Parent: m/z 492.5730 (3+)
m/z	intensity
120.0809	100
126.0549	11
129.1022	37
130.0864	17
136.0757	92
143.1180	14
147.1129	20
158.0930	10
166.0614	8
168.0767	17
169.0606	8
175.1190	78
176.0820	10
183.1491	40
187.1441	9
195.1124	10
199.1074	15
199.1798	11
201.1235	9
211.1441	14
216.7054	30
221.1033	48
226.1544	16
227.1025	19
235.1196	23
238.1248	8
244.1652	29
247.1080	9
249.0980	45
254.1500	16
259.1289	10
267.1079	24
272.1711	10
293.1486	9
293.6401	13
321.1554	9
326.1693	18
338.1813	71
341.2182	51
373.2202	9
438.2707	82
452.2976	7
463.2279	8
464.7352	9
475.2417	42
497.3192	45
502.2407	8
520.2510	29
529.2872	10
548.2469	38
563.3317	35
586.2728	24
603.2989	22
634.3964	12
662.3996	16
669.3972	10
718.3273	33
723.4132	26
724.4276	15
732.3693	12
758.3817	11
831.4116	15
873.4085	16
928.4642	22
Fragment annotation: 175.1190 = y_1; 338.1813 = y_2; 475.2417 = y_3; 238.1248 = y_3^2; 603.2989 = y_4; 718.3273 = y_5; 831.4116 = y_6; 928.4642 = y_7; 464.7352 = y_7^2; 169.0606 = b_2; 548.2469 = b_5; 758.3817 = b_7; 873.4085 = b_8; 158.0930 = y_1-NH3; 321.1554 = y_2-NH3; 586.2728 = y_4-NH3; 293.6401 = y_4-NH3^2; 254.1500 = a_3; 520.2510 = a_5; 326.1693 = int. PLD; 463.2279 = int. HPLD; 136.0757 = imm(Y)
Candidates, best first:
1. [-17.0265]-QGLEHPLDQHYR - firm
Modifications: cyclisation to pyroglutamate on the N-terminus | Elemental formula: C65H94N20O20 | Intensity explained: 38% | Cleavages seen: 8 of 11 | Taxon: Mus musculus

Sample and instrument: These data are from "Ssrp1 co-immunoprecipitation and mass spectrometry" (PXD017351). Sample organism: Mus musculus. The sample: strain: E14 embryonic stem cells; material: cells; treatment: bait: 3HA-Ssrp1; extract: anti-HA immunoprecipitation. Proteolysis: trypsin. Fragmentation: HCD; instrument: Q Exactive.